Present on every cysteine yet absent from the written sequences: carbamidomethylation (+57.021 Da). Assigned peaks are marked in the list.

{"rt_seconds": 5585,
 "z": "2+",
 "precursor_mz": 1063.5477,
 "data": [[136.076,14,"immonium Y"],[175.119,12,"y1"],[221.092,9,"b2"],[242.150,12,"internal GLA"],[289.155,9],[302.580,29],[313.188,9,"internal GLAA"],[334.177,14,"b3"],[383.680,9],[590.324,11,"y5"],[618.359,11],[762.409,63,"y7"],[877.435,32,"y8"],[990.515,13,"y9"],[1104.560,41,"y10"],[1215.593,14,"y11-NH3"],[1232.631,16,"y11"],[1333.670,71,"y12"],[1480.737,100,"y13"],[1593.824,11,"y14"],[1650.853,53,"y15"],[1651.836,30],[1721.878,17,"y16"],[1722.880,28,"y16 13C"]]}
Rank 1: YGLAAGIFTQNIDTANSLTR
Confidence: 99%
Other contenders: none found
Mods: none
Theoretical neutral mass: 2125.0804 Da
Precursor mass error: +0.2 ppm
Matched intensity: 86%
Bond coverage: 14 of 19
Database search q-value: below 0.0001
Precursor neutral mass: 2125.081 Da
Residues the ladder does not order: Y1-G2, T14-A15, N16-T19

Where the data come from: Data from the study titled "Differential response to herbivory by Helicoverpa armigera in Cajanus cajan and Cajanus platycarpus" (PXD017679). The sample derives from Cajanus cajan. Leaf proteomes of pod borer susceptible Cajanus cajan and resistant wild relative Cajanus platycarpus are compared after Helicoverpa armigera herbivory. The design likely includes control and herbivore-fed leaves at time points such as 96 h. Digested with trypsin. These spectra were measured on Q Exactive HF.